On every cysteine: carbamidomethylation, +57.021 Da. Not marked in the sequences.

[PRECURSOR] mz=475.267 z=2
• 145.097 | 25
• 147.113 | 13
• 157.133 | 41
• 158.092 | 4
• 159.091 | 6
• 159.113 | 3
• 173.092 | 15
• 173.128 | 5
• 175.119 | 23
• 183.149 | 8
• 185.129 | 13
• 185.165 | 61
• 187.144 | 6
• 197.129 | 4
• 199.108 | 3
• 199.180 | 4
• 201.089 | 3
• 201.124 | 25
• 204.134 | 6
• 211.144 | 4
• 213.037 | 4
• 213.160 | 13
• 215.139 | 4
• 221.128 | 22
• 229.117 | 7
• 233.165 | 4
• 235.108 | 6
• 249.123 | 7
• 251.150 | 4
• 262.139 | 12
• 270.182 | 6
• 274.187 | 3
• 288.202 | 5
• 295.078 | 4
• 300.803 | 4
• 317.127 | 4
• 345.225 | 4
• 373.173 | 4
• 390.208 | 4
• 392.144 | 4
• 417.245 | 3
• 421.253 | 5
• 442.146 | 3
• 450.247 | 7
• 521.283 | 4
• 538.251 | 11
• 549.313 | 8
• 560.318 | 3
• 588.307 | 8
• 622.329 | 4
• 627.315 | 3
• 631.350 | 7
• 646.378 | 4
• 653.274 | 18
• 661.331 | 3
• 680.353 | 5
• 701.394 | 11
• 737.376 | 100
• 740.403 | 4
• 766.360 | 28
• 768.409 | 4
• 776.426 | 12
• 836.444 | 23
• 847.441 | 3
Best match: IVGMQFVR
Estimated confidence: secure
PTMs: none
Matched intensity: 38%
Species: Rattus norvegicus
Neutral mass: 948.519 Da
Order not shown by the fragments: none
Matched peaks:
158.092: y1-NH3
175.119: y1
185.165: a2
213.160: b2
270.182: b3
274.187: y2
317.127: internal GMQ
421.253: y3
549.313: y4
680.353: y5
737.376: y6
836.444: y7

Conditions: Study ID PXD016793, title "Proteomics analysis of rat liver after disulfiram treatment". Sample from Rattus norvegicus. The sample: strain: Sprague-Dawley; material: liver; treatment: none (standard diet alone); dose: 0 mg/kg body weight; medium: standard diet; time: 12 weeks. Protein digestion was performed with trypsin. Run on Q Exactive, fragmented with HCD.